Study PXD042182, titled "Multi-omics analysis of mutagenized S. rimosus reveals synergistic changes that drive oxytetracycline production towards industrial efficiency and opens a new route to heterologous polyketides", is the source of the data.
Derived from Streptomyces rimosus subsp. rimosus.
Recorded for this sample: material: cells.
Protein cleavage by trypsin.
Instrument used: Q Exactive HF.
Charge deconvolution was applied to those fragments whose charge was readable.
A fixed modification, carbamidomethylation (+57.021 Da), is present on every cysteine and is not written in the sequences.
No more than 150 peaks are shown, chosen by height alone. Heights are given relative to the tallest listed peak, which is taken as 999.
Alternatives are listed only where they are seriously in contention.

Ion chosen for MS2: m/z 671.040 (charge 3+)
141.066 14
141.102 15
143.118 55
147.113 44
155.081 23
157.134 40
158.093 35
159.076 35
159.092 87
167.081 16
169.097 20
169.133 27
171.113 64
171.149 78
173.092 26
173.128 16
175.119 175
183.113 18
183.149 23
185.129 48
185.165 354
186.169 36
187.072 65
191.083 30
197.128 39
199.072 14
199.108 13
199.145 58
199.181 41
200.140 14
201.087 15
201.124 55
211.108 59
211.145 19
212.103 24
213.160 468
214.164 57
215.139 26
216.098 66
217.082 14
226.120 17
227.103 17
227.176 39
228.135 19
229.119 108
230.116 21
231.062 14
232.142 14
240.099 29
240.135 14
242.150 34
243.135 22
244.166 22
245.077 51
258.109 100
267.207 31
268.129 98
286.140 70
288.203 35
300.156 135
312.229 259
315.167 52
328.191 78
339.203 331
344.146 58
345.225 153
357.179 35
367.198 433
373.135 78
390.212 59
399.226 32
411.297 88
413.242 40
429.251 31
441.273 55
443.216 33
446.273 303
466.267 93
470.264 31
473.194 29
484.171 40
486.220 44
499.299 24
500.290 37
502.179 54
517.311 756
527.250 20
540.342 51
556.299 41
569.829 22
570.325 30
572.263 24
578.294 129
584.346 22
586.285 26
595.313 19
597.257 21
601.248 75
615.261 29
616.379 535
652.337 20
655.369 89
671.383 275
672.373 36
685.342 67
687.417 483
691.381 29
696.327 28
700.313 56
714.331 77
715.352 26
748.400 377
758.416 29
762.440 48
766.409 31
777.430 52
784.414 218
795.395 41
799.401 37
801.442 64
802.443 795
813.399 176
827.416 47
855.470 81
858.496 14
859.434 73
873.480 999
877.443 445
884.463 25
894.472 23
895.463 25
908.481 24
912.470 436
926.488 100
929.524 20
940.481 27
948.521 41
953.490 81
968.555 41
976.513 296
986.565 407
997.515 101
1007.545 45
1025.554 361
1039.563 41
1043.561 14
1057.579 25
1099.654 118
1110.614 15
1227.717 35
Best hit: VLVVEDEQLLADAVATGLR, very strong
Mods: none
Chemical formula: C88H151N23O30
Calculated monoisotopic mass: 2010.0997 Da
Share of listed intensity explained: 63%
Cleavages seen: 17 of 18
Taxon: Streptomyces rimosus
Matched peaks: 141.066 (TG-H2O internal), 143.118 (AV-CO internal), 155.081 (AT-H2O internal), 157.134 (LA-CO internal), 158.093 (y1-NH3), 159.076 (TG internal), 171.113 (AV internal), 171.149 (VV-CO internal), 173.092 (AT internal), 175.119 (y1), 185.129 (LA internal), 185.165 (a2), 186.169 (a2 M+1), 187.072 (AD internal), 199.145 (VV internal), 199.181 (LL-CO internal), 201.124 (VE-CO internal), 211.108 (VE-H2O internal), 212.103 (ATG-H2O internal), 213.160 (b2), 214.164 (b2 M+1), 217.082 (ED-CO internal), 227.176 (LL internal), 229.119 (VE internal), 230.116 (ATG internal), 240.099 (EQ-H2O internal), 242.150 (QL internal), 245.077 (ED internal), 258.109 (EQ internal), 286.140 (DAV internal), 288.203 (y2), 300.156 (LAD internal), 312.229 (b3), 344.146 (VED internal), 345.225 (y3), 357.179 (ADAV internal), 373.135 (DEQ internal), 411.297 (b4), 413.242 (LLAD internal), 429.251 (y4-NH3), 441.273 (LVVE internal), 443.216 (VVED internal), 446.273 (y4), 486.220 (DEQL internal), 499.299 (y5-H2O), 502.179 (EDEQ internal), 517.311 (y5), 540.342 (b5), 616.379 (y6), 655.369 (b6), 687.417 (y7), 784.414 (b7), 802.443 (y8), 855.470 (y9-H2O), 873.480 (y9), 912.470 (b8), 968.555 (y10-H2O), 986.565 (y10), 1007.545 (b9-H2O), 1025.554 (b9), 1099.654 (y11), 1227.717 (y12)